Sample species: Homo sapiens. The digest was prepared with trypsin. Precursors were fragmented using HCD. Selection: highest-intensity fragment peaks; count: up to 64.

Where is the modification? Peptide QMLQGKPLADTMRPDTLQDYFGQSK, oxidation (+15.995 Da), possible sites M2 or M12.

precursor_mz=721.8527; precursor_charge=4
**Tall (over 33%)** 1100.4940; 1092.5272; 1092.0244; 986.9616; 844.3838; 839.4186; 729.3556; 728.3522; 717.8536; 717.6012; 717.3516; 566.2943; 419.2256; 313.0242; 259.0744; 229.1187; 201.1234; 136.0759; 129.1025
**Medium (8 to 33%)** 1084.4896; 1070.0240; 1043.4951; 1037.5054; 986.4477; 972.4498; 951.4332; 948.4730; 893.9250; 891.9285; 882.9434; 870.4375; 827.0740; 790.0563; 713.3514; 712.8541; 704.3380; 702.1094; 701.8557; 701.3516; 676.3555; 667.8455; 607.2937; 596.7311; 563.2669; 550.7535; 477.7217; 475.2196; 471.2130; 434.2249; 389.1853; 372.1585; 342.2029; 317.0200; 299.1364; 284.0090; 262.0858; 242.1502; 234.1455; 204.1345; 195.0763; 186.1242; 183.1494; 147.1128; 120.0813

The modified residue is M2: QM[Oxidation]LQGKPLADTMRPDTLQDYFGQSK. Ion(s) y19+++ at 728.3522, y17++ at 986.9616 and y19++ at 1092.0244: match for M2, no match for M12.

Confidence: very high
Assignments: 120.0813 is imm. F; 129.1025 is y1-H2O; 136.0759 is imm. Y; 147.1128 is y1; 186.1242 is internal-GK; 234.1455 is y2; 242.1502 is internal-LQ; 259.0744 is b2-NH3; 372.1585 is b3-NH3; 389.1853 is b3; 419.2256 is y4; 477.7217 is y8-H2O++; 566.2943 is y5; 717.3516 is prec-H2O++++; 717.6012 is prec-NH3++++; 717.8536 is prec-NH3++++ isotope; 728.3522 is y19+++; 729.3556 is y6; 790.0563 is y21+++; 844.3838 is y7; 870.4375 is y23+++; 891.9285 is b16-NH3++; 893.9250 is y15++; 948.4730 is b17-NH3++; 951.4332 is y16++; 972.4498 is y8; 986.9616 is y17++; 1043.4951 is y18++; 1070.0240 is b19-NH3++; 1092.0244 is y19++; 1092.5272 is y19++ isotope